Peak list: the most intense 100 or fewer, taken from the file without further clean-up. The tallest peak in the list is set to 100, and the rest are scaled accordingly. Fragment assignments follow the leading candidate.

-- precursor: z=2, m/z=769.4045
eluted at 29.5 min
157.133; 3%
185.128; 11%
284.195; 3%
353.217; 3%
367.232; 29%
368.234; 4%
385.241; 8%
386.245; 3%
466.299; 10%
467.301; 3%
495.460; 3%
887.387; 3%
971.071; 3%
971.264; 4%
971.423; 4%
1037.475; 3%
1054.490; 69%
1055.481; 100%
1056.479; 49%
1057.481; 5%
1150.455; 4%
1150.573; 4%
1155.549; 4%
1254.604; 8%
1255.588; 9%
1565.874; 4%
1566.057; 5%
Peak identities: 1054.490 [y9], 1254.604 [y11], 185.128 [b2], 284.195 [b3], 385.241 [b4], 367.232 [b4-H2O], 466.299 [b5-H2O], 157.133 [a2], 368.234 [b4-H2O isotope], 386.245 [b4 isotope], 467.301 [b5-H2O isotope]
Ranked matches:
1) AIVTVPAYFSDAQR: strong, 90%
PTMs: none; Elemental formula: C70H108N18O21; Monoisotopic mass: 1536.7936 Da; Explained intensity: 42%; Cleavages seen: 4 of 13; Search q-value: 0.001; Observed mass: 1536.794 Da

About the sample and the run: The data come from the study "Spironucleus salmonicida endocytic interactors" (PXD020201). The sample is from Spironucleus salmonicida. Sample details: extract: native anti-HA co-immunoprecipitation eluate. Proteolysis was carried out with trypsin. Which instrument? Orbitrap Fusion Lumos.